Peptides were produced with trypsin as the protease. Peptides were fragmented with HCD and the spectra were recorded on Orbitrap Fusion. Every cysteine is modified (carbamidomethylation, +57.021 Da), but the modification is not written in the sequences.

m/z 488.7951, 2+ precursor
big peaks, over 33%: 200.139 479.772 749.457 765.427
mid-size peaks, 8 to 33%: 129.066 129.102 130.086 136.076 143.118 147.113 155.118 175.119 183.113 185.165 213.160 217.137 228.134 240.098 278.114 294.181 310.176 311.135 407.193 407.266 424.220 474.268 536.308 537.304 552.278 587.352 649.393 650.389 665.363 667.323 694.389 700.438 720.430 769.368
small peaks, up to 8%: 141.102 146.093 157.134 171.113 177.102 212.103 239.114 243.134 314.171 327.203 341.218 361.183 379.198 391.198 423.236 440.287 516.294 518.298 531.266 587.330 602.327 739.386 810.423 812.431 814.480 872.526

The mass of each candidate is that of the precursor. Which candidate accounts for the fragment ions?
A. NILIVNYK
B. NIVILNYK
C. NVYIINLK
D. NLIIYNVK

B, peptide NIVILNYK. b and y ions that find a matching peak: 6 for A, 9 for B, 1 for C and 4 for D.

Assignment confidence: very strong
Explained peaks:
y1-18	129.102
y1-17	130.086
imm(Y)	136.076
y1	147.113
a2	200.139
b2	228.134
y2	310.176
b3	327.203
int ILN	341.218
y3-17	407.193
y3	424.220
b4	440.287
y4	537.304
y5	650.389
y6	749.457
Further peaks fit a co-eluting peptide: YNLLIGER (2+), giving y1 175.119, b2 278.114, y3 361.183, b3 391.198, y4 474.268, y5 587.352, y6 700.438, y7 814.480